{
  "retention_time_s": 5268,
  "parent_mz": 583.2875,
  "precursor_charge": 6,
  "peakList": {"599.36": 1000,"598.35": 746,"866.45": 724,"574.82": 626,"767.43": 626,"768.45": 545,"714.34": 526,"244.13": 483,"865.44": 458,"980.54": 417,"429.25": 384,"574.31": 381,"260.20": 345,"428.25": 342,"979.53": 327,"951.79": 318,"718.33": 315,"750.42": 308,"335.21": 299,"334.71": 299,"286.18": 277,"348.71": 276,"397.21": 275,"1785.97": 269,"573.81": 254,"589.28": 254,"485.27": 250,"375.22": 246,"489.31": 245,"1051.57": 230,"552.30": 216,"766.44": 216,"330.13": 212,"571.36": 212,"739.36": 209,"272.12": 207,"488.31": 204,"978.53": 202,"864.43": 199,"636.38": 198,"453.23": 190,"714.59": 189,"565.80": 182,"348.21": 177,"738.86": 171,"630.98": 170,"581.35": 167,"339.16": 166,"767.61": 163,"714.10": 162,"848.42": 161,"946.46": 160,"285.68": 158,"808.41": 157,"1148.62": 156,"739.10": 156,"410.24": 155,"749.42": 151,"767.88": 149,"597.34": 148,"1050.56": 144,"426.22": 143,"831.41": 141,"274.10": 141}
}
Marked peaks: b3 at 274.10, y3 at 426.22, y4 at 589.28, y14+++ at 630.98, y5 at 718.33, y6 at 831.41, y23+++ at 951.79
Leading candidate: SADGVIVSGVKDVDDFFEHERTFLLEYHNR 60%
Neutral mass: 3493.681 Da

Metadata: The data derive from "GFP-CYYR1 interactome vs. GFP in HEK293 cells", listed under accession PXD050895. The analysed material came from Homo sapiens. Conditions of this sample: strain: HEK293; material: cell lysate; extract: GFP-Trap affinity pull-down. For digestion, trypsin was used. MS instrument: Q Exactive HF-X | fragmentation: HCD.